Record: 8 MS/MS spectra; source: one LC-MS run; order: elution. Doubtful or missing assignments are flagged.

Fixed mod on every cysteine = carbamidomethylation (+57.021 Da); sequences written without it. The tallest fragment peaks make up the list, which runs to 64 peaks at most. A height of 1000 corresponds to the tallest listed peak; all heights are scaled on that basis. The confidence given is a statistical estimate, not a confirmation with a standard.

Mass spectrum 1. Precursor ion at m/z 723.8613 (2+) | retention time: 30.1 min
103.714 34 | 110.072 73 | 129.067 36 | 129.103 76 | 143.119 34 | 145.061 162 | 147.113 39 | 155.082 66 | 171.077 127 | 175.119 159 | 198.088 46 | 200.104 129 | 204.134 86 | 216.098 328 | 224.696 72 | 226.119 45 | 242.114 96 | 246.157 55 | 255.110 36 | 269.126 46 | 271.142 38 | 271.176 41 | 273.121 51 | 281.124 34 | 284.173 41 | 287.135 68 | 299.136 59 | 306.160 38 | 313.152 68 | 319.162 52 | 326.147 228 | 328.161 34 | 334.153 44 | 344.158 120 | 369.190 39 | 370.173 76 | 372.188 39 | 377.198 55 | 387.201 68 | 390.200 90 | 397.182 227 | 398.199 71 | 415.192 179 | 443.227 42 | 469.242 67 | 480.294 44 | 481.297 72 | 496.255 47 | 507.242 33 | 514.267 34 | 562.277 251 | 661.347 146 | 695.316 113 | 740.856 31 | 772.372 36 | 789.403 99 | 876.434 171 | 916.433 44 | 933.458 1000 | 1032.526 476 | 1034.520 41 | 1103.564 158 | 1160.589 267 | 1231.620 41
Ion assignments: y1+ +R = 175.119; y2+ +A = 246.157; y3+ +M = 377.198; y5+ +GQ = 562.277; y6+ +V = 661.347; y7+ +Q = 789.403; y8+ +S = 876.434; y9+ +G = 933.458; y10+ +V = 1032.526; y11+ +A = 1103.564; y12+ +G = 1160.589; y13+ +A = 1231.620; b2+ +SG = 145.061; b3+ +A = 216.098; b4+ +A = 287.135; b5+ +G = 344.158; b6+ +A = 415.192; b7+ +V = 514.267; y7-NH3+ = 772.372; y9-NH3+ = 916.433; b3-H2O+ = 198.088; b4-H2O+ = 269.126; b5-H2O+ = 326.147; b6-H2O+ = 397.182; b7-H2O+ = 496.255; a6+ = 387.201; internal-GA = 129.067; internal-GAA = 200.104; internal-GSQ-H2O = 255.110; internal-AAGA = 271.142; internal-GSQ = 273.121; internal-VGSQ = 372.188
First choice: SGAAGAVGSQVGQMAR (0.99)
Chemical formula: C57H99N21O21S; From protein: NADP-dependent oxidoreductase (OGH68_10940, A0ABY6I5E0)

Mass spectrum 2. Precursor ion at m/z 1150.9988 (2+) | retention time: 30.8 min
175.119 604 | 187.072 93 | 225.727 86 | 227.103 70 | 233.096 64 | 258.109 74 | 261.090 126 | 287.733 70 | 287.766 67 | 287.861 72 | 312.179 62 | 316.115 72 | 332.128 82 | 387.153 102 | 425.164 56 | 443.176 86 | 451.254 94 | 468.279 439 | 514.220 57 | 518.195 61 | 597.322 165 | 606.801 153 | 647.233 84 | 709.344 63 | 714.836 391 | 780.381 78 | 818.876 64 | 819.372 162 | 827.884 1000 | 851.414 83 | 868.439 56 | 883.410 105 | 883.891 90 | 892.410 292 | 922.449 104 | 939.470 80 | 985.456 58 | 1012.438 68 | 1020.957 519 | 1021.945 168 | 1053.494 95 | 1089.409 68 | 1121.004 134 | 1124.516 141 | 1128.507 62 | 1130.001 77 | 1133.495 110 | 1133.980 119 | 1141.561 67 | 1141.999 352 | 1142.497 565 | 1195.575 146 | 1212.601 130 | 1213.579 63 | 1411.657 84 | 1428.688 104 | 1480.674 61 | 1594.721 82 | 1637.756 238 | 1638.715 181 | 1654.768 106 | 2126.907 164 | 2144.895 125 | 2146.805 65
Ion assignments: y1+ +R = 175.119; y3+ +HR = 468.279; y4+ +E = 597.322; y7+ +AAE = 868.439; y8+ +A = 939.470; y10+ +AM = 1141.561; y11+ +A = 1212.601; y11++ = 606.801; y13+ +SE = 1428.688; y13++ = 714.836; y15+ +PE = 1654.768; y15++ = 827.884; y16++ +E = 892.410; y19++ +AGE = 1020.957; b2+ +ME = 261.090; b3+ +A = 332.128; b5+ +GE = 518.195; b6+ +E = 647.233; b10+ = 1089.409; b20+ = 2126.907; y3-NH3+ = 451.254; y5-NH3+ = 709.344; y6-NH3+ = 780.381; y7-NH3+ = 851.414; y8-NH3+ = 922.449; y9-NH3+ = 1053.494; y10-NH3+ = 1124.516; y11-NH3+ = 1195.575; y13-NH3+ = 1411.657; y15-NH3+ = 1637.756; y15-H2O++ = 818.876; y15-NH3++ = 819.372; y16-H2O++ = 883.410; y16-NH3++ = 883.891; y19-NH3++ = 1012.438; a2+ = 233.096; precursor-H2O++ = 1141.999; precursor-NH3++ = 1142.497; internal-GE = 187.072; internal-EP = 227.103; internal-EAG = 258.109; internal-GEE = 316.115; internal-EAGE = 387.153; internal-EPES = 443.176
First choice: MEAGEEPESEAAMAAAEEHRR (0.99)
Chemical formula: C91H145N29O37S2

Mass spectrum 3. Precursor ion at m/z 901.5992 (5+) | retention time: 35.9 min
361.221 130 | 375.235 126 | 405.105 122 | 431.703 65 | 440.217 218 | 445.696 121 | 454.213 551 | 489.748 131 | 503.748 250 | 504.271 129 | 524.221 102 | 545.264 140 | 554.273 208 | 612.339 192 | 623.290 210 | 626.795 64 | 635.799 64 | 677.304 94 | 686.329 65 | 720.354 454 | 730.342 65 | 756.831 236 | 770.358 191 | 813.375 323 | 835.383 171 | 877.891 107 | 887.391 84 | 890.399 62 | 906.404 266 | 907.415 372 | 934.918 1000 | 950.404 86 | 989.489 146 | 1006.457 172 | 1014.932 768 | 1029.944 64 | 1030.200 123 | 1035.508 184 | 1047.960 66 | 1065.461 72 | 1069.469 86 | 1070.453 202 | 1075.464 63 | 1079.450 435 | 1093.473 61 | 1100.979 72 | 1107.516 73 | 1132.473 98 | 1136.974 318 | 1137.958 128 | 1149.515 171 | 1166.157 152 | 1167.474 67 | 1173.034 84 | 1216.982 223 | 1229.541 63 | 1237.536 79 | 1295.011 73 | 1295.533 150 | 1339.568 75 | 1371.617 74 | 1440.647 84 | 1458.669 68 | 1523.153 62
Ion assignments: y3+ +TVR = 375.235; y4+ +E = 504.271; y6+ +SE = 720.354; y7+ +D = 835.383; y8+ +D = 950.404; y12++ = 756.831; y13++ +L = 813.375; y14++ +E = 877.891; y15++ +G = 906.404; y16++ +G = 934.918; y17++ +C = 1014.932; y18++ +E = 1079.450; y19++ +D = 1136.974; y20++ +C = 1216.982; y22++ +GV = 1295.011; y29+++ = 1132.473; y30+++ +T = 1166.157; b5+ = 524.221; b6+ +V = 623.290; b7+ +F = 770.358; b8+ +H = 907.415; b8++ = 454.213; b9++ +V = 503.748; b10+ +T = 1107.516; b10++ = 554.273; b11++ +Y = 635.799; b12+ +T = 1371.617; b12++ = 686.329; b13+ +S = 1458.669; b19++ = 1035.508; b21++ +CD = 1173.034; b22++ +E = 1237.536; y18-H2O++ = 1070.453; b8-NH3+ = 890.399; b8-NH3++ = 445.696; b10-H2O++ = 545.264; b11-H2O++ = 626.795; b13-H2O+ = 1440.647; internal-CDE = 405.105; internal-PKTEGV = 612.339
First choice: NNSAHVFHVTYTSPKTEGVCDECGGELYQRDDDSEETVR as its M+2 isotope (0.99)
Chemical formula: C186H281N55O72S2

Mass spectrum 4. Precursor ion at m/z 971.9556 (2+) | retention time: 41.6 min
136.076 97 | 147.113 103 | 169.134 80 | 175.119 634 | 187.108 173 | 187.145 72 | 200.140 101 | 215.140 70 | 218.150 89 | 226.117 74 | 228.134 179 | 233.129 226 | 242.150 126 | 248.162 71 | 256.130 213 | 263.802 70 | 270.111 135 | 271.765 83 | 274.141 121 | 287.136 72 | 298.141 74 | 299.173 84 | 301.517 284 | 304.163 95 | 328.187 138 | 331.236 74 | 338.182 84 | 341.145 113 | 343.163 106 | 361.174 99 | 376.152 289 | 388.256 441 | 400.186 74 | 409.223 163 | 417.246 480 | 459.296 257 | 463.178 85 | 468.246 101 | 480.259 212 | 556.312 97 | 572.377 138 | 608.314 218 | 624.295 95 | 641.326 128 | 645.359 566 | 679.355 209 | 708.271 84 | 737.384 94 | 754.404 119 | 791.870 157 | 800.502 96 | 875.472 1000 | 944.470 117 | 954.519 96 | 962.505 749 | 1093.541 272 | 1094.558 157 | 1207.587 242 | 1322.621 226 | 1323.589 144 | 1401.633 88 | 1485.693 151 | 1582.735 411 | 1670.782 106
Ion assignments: y1+ +R = 175.119; y2+ +Y = 338.182; y3+ +A = 409.223; y4+ +A = 480.259; y5+ +Q = 608.314; y6+ +A = 679.355; y8+ +PV = 875.472; y9+ +S = 962.505; y10+ +M = 1093.541; y11+ +N = 1207.587; y12+ +D = 1322.621; y13+ +Y = 1485.693; y14+ +P = 1582.735; y14++ = 791.870; b3+ +SSV = 274.141; b4+ +S = 361.174; b3-H2O+ = 256.130; b4-H2O+ = 343.163; internal-SV = 187.108; internal-VAQ = 299.173; internal-PYD = 376.152; internal-PYDNMS = 708.271; immonium Y = 136.076
First choice: SSVSPYDNMSPVAQAAYR (0.99)
Chemical formula: C83H127N23O29S; From protein: Gamma-glutamyl phosphate reductase (proA, A0ABY6I536)

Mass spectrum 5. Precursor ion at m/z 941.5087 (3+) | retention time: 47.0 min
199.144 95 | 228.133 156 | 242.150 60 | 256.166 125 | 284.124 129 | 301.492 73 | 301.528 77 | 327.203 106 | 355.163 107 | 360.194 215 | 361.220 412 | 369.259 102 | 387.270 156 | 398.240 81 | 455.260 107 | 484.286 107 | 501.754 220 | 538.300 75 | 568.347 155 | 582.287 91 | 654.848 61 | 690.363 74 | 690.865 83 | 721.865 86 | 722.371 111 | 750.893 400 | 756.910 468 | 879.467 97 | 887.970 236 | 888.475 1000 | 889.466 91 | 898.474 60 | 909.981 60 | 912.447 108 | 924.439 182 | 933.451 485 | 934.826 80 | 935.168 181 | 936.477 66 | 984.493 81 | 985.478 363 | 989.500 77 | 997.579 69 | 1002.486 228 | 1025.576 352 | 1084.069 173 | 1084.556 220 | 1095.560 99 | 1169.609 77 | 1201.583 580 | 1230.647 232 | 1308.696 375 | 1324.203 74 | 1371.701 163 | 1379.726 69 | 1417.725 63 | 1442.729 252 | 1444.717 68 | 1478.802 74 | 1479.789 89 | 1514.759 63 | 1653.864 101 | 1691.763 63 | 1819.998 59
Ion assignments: y3+ +SVR = 361.220; y6++ +SRD = 360.194; y9+ +PGE = 1002.486; y9++ = 501.754; y14++ = 756.910; y17++ +PAD = 898.474; y22++ = 1084.069; b3+ +VLR = 369.259; b4+ +D = 484.286; b11+ = 1025.576; b14+ +PAD = 1308.696; b14++ = 654.848; b15+ +A = 1379.726; b15++ = 690.363; b16+ +V = 1478.802; b25++ = 1230.647; y9-H2O+ = 984.493; y9-NH3+ = 985.478; y10-NH3+ = 1084.556; y17-H2O++ = 889.466; b5-NH3+ = 538.300; a11+ = 997.579; precursor-H2O+++ = 934.826; precursor-NH3+++ = 935.168; internal-VQ = 228.133; internal-QL = 242.150; internal-PAD = 284.124; internal-PADA = 355.163; internal-PADAVQ = 582.287; b15++ M+1 = 690.865
First choice: VLRDAVGGSGLPADAVQLVPGESRDSVR as its M+2 isotope (0.90)
Chemical formula: C119H202N38O41; From protein: Gamma-glutamyl phosphate reductase (proA, A0ABY6I536)

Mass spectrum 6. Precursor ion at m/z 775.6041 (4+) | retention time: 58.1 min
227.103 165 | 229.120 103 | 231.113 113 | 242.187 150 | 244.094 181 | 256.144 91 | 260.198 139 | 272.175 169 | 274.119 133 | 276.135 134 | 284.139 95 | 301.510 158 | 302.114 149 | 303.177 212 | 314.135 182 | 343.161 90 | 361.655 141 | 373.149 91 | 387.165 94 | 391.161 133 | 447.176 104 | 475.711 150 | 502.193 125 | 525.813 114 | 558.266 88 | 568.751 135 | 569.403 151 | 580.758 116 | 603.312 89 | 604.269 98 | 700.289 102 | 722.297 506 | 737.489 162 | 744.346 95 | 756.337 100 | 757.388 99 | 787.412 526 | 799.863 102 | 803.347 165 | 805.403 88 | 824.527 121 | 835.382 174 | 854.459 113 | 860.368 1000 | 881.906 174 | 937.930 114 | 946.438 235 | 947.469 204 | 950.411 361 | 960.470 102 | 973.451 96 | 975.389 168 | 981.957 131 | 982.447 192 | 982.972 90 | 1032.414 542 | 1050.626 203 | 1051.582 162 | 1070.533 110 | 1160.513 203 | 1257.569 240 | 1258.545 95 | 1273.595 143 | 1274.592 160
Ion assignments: y2+ +QR = 303.177; y6+ = 803.347; y7+ +G = 860.368; y8+ +N(deam) = 975.389; y9+ +G = 1032.414; y10+ +K = 1160.513; y10++ = 580.758; y11+ +L = 1273.595; y13++ +DV = 744.346; y15++ +FQ = 881.906; y16++ +E = 946.438; y17++ +A = 981.957; b4+ = 447.176; b7+ +FGA = 722.297; b7++ = 361.655; b8+ +I = 835.382; b9+ +D = 950.411; b9++ = 475.711; b10++ +W = 568.751; b11++ +A = 604.269; y14-NH3++ = 799.863; y16-NH3++ = 937.930; y17-NH3++ = 973.451; b3-H2O+ = 314.135; internal-ID = 229.120; internal-LK = 242.187; internal-QD = 244.094; internal-DW-CO = 274.119; internal-FQ = 276.135; internal-DW = 302.114; internal-QDV = 343.161; internal-DWA = 373.149; internal-WAE = 387.165; internal-FQD = 391.161; internal-DWAE = 502.193; y11+ M+1 = 1274.592
First choice: GHHDFGAIDWAEFQDVLKGN(deam)GPCNEQR as its M+1 isotope (0.90)
Chemical formula: C134H192N40O44S; From protein: 1,2-phenylacetyl-CoA epoxidase subunit A (paaA, A0ABY6IBH4)

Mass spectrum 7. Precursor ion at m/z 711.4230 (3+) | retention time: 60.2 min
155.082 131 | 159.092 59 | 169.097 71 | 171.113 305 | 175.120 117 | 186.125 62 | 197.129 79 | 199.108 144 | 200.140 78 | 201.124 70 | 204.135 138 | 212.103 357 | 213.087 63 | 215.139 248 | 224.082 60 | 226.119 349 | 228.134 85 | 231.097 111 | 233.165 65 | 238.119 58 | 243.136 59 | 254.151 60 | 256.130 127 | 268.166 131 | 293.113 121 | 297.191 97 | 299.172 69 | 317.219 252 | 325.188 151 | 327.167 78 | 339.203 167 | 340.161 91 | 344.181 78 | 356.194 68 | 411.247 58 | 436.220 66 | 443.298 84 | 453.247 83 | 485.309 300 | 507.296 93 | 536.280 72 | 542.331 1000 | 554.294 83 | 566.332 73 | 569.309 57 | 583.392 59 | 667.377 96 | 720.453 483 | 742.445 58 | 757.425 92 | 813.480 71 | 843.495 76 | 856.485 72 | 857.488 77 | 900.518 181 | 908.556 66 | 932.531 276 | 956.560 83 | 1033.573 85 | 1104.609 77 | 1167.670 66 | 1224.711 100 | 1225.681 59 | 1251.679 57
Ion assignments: nothing assigned
First choice: no peptide assigned

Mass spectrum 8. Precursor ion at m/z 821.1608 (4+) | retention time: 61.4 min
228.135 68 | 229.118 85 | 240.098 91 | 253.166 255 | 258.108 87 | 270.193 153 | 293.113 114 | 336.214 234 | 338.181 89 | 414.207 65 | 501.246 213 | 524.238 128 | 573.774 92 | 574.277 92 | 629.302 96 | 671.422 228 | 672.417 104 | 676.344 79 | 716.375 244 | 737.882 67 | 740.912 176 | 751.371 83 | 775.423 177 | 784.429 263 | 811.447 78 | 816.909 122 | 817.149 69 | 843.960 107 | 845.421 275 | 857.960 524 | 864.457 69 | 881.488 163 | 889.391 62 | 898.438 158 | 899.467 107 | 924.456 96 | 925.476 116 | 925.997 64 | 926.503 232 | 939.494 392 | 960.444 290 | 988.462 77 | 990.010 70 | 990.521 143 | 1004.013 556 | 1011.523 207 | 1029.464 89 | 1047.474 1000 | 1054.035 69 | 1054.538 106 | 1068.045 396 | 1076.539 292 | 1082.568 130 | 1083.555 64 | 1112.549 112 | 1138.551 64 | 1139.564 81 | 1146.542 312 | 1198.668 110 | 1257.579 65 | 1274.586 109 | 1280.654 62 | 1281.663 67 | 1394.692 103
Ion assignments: y2+ +YR = 338.181; y3+ +Y = 501.246; y5+ +SK = 716.375; y6+ +E = 845.421; y7+ +D = 960.444; y8+ +S = 1047.474; y8++ = 524.238; y9+ +V = 1146.542; y9++ = 573.774; y10+ +Q = 1274.586; b2+ +IR = 270.193; b8+ = 926.503; b10+ +AD = 1112.549; b13++ +RLV = 740.912; b14++ +S = 784.429; b15++ +F = 857.960; b16++ +Y = 939.494; b17++ +E = 1004.013; b18++ +Q = 1068.045; y6-H2O++ = 414.207; y8-H2O+ = 1029.464; y10-NH3+ = 1257.579; b2-NH3+ = 253.166; b14-H2O++ = 775.423; internal-QV = 228.135; internal-EQ-H2O = 240.098; internal-EQ = 258.108; internal-YE = 293.113; y9++ M+1 = 574.277
First choice: IRPITTEDADRLVSFYEQVSDESKYYR as its M+1 isotope (0.99)
Chemical formula: C145H222N38O49; From protein: GNAT family N-acetyltransferase (OGH68_27920, A0ABY6ID49)

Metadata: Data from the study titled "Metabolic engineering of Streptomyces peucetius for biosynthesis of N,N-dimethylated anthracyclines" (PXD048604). In terms of species, the sample is from Streptomyces peucetius subsp. caesius. Biomass lysed in SDS buffer, chloroform-methanol precipitation, RapiGest, DTT/iodoacetamide, trypsin digestion, StageTip C18 desalting; nanoLC (HSS T3 C18) on Q Exactive HF, positive DDA, MaxQuant LFQ. Proteolysis: trypsin. Instrument and fragmentation method: Q Exactive HF, HCD.